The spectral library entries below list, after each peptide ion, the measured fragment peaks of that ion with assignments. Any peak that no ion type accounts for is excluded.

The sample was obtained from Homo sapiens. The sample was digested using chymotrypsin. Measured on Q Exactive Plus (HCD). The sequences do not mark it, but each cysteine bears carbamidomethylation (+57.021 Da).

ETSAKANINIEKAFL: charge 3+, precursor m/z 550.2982
102.055	17	a1
120.081	81	imm F
132.102	100	y1
203.102	27	a2
213.086	23	b2-H2O
231.097	12	b2
261.159	17	y2-H2O
279.169	21	y2
300.119	11	b3-H2O
329.181	24	int(EKA)
371.156	10	b4-H2O
442.265	16	int(IEKA)
476.248	11	int(EKAF)
478.302	34	y4
570.286	25	b6-H2O
589.335	20	y5-H2O
607.344	50	y5
676.858	11	b13-H2O++
684.329	77	b7-H2O
709.902	12	y13++
720.428	27	y6
797.415	28	b8-H2O
911.450	15	b9-H2O
Confidence: good, 90%